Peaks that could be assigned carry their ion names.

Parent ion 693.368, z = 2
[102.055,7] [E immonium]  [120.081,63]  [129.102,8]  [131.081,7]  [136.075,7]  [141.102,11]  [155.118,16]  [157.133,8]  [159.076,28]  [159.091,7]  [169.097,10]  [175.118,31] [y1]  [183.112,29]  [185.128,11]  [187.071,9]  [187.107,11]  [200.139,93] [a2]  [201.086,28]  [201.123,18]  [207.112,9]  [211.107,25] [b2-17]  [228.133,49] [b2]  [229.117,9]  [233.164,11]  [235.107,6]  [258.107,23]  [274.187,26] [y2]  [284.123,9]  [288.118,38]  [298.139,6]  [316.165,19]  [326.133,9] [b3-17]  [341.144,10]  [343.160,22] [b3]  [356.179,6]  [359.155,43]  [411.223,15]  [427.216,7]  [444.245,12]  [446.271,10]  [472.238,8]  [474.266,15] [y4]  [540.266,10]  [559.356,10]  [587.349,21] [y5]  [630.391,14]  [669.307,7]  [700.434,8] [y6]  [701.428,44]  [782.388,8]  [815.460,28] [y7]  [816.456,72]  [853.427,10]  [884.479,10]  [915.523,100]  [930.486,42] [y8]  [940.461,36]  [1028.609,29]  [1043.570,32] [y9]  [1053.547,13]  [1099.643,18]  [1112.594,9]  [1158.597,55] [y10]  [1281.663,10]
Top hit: NLDLDS[Formyl]IIAEVR
Confidence: strong, 90%
Intensity explained: 34%
Backbone bonds with an ion: 9 of 11
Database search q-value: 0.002
Precursor neutral mass: 1384.721 Da
Residues whose order the peaks leave open: N1-L2, A9-E10

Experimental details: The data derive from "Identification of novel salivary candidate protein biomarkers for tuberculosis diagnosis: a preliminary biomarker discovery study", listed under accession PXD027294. The sample was sourced from Homo sapiens. Experimental condition: material: saliva. The peptides result from digestion with trypsin. These are HCD spectra acquired on Q Exactive.